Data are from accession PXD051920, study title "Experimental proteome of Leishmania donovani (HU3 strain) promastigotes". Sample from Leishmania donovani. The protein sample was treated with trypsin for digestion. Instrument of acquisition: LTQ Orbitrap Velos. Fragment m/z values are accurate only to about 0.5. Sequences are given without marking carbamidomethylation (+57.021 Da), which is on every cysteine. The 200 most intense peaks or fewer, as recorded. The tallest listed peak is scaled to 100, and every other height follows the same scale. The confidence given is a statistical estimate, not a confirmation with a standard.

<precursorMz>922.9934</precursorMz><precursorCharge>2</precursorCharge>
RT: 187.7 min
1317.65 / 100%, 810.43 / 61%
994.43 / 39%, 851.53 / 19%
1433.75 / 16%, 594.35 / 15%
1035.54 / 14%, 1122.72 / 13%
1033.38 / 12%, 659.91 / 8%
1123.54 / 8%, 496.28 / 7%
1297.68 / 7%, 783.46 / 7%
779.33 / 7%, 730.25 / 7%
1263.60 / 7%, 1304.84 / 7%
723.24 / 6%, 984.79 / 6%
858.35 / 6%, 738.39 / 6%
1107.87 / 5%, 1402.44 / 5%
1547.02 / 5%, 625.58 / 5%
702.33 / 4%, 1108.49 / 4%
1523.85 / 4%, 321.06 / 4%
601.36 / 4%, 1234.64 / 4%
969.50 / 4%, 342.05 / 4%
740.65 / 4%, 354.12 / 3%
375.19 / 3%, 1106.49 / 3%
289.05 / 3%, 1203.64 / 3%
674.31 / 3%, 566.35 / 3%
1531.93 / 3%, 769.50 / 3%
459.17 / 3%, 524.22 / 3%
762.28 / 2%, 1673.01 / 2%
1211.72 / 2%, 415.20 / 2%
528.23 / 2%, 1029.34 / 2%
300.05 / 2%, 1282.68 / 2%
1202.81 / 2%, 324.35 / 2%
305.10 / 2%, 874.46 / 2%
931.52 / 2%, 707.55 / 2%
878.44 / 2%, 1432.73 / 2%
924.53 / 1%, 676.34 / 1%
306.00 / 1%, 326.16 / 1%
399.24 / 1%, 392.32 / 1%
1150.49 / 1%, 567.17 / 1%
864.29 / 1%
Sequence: GLEIDPLLALSEE[+14.0157]EFR
How sure: 45%
Competing matches: GLEIDPLLALSEEE[+14.0157]FR, 45%
The fragments leave the site open.
Interpreted peaks (first sequence):
b5: 528.23
y4: 594.35
y5: 723.24
b7: 738.39
y6: 810.43
b8: 851.53
y8: 994.43
b10: 1035.54
b11: 1122.72
b11 isotope: 1123.54
y10-17: 1203.64
y11: 1317.65
b14: 1523.85